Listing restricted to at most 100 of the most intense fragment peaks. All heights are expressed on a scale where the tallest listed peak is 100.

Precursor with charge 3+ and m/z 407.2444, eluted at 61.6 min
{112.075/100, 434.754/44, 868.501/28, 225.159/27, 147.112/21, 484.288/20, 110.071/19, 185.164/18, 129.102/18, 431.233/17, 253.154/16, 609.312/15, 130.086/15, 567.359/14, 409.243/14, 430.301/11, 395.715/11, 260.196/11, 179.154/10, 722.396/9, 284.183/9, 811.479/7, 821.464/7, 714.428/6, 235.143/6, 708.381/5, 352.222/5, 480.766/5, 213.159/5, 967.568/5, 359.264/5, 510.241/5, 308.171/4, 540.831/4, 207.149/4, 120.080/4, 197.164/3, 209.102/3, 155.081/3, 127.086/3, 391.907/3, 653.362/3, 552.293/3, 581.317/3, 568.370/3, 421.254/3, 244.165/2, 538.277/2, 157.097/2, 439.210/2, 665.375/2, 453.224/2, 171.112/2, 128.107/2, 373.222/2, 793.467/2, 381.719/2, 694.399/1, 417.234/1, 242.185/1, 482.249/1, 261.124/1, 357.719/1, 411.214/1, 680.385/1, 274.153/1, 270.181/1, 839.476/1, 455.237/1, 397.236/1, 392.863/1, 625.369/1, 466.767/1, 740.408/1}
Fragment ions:
Imm-H: 110.071
a1: 112.075
Imm-F: 120.080
internal-GP-CO: 127.086
y1-H2O: 129.102
y1-NH3: 130.086
y1: 147.112
internal-GP: 155.081
internal-VG: 157.097
internal-AV: 171.112
internal-IV-CO: 185.164
internal-HA: 209.102
internal-IV: 213.159
a2: 225.159
b2-H2O: 235.143
y2-H2O: 242.185
b2: 253.154
y2: 260.196
internal-IVG: 270.181
y5²⁺: 284.183
internal-HAV: 308.171
b3: 352.222
y6²⁺: 357.719
y3: 359.264
b7²⁺: 395.715
b4: 409.243
internal-HAVL: 421.254
y4: 430.301
b8²⁺: 431.233
y8²⁺: 434.754
internal-GPFH: 439.210
internal-PFHA: 453.224
internal-FHAV: 455.237
b9²⁺: 480.766
y9²⁺: 484.288
y10²⁺: 540.831
internal-PFHAV: 552.293
y5: 567.359
a6: 625.369
b6: 653.362
internal-PFHAVL: 665.375
y6: 714.428
y7: 811.479
y8: 868.501
y9: 967.568
Best hit: [+42.0106]-PIVGPFHAVLK
How sure: secure
Modifications: acetylation on the N-terminus
Calculated mass: 1218.7125 Da
Mass error: -0.9 ppm
Matched intensity: 85%
Protein match: Fibulin-1 (FBLN1, P23142)
Protein's organism: Homo sapiens
Neutral mass: 1218.711 Da
Residues the ladder does not order: none

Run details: Species of origin: Homo sapiens. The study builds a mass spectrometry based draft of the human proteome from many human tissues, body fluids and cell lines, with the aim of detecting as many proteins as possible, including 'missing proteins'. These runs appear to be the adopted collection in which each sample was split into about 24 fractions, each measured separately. Enzymatic digestion was performed using trypsin. Tandem mass spectra were obtained by HCD.